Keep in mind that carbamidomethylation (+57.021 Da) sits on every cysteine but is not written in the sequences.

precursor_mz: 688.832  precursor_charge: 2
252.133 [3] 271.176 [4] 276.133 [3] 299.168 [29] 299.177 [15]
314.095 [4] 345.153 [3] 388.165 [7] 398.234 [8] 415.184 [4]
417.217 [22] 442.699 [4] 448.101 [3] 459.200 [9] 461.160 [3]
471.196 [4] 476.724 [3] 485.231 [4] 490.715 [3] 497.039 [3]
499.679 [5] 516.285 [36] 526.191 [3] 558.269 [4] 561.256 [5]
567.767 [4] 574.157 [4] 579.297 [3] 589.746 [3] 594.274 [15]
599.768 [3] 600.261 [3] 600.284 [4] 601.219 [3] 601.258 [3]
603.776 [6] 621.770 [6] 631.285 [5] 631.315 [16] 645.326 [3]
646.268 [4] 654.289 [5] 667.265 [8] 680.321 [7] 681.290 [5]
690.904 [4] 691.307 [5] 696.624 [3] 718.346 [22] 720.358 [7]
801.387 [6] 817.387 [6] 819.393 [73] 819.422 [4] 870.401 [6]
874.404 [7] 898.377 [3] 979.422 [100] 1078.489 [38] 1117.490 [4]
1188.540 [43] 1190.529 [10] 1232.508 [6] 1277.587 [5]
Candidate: VAQVCTSDVGGQR - 0.99
Modified residues: only the fixed ones
Elemental formula: C54H93N19O21S
Theoretical neutral mass: 1375.6514 Da
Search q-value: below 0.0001
Neutral mass: 1375.649 Da
Peak annotations: 979.422: y9 | 819.393: y8 | 1188.540: y11-H2O | 1078.489: y10 | 516.285: y5 | 299.168: b3 | 417.217: y4 | 718.346: y7 | 631.315: y6 | 459.200: AQVC internal | 398.234: b4 | 388.165: QVC internal | 680.321: precursor-NH3++ | 603.776: y11++ | 801.387: y8-H2O | 1277.587: y12 | 558.269: b5 | 271.176: a3

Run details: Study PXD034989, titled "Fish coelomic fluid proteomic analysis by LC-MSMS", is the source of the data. Digest: trypsin. The mass spectrometer was timsTOF Pro.